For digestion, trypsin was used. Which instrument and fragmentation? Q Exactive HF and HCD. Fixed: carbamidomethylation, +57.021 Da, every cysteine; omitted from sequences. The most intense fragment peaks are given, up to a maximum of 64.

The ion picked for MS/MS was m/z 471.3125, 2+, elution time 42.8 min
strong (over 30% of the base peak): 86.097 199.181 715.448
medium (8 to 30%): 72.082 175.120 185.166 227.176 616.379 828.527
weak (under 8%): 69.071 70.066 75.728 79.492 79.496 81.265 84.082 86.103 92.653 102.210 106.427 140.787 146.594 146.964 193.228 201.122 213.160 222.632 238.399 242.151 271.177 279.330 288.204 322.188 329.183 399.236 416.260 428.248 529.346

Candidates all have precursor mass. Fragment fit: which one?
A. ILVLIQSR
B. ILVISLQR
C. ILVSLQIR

Candidate C. Matched b and y ions by option: 5 for A, 6 for B and 8 for C.

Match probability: 99%
Assigned peaks: 72.082 imm. V; 86.097 imm. L/I; 175.120 y1; 185.166 LV-CO internal; 199.181 a2; 201.122 SL internal; 213.160 LV internal; 227.176 b2; 242.151 LQ internal; 271.177 y2-NH3; 288.204 y2; 329.183 SLQ internal; 399.236 y3-NH3; 416.260 y3; 428.248 VSLQ internal; 529.346 y4; 616.379 y5; 715.448 y6; 828.527 y7